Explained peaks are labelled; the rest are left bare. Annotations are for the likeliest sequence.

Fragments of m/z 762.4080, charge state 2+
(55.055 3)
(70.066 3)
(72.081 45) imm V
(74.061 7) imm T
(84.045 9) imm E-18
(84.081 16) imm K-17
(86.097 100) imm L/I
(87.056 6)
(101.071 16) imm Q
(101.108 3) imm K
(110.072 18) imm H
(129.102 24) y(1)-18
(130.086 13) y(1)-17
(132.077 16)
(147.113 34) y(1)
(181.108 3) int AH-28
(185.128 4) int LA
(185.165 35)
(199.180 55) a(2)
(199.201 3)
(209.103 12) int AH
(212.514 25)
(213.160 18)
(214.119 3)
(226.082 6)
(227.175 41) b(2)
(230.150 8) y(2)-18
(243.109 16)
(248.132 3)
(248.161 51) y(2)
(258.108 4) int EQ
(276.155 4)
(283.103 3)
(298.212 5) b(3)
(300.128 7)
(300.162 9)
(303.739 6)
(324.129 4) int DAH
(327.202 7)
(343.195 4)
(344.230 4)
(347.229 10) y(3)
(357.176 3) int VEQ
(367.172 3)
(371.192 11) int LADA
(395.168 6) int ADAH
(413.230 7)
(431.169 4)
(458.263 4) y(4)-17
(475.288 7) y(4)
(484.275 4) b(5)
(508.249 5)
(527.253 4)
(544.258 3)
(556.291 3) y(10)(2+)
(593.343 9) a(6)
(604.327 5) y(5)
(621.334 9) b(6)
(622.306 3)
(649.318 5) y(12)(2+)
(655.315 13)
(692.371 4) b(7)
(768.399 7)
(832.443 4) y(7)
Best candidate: ILADAHAEVEQVTK
Confidence in the match: very strong, 99%
Mods: none
Elemental formula: C66H110N18O23
Precursor error: +1.5 ppm
Share of listed intensity explained: 71%
Cleavages seen: 11 of 13
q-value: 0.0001
From protein: DNA-directed RNA polymerase subunit beta' (rpoC, A0A3F3H2A3)
Protein's organism: Fructobacillus tropaeoli
Precursor neutral mass: 1522.801 Da
Order taken from the database: E8-V9

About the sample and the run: The biological material was derived from Fructobacillus tropaeoli. Conditions of this sample: strain: CRL 2034; material: cell-free extract; medium: MRSf; time: 24 h growth; extract: size-exclusion chromatography selenium peak fraction, trypsin digest. Proteins were proteolysed with trypsin. The peptide ions were fragmented by HCD; the mass spectrometer was Q Exactive HF.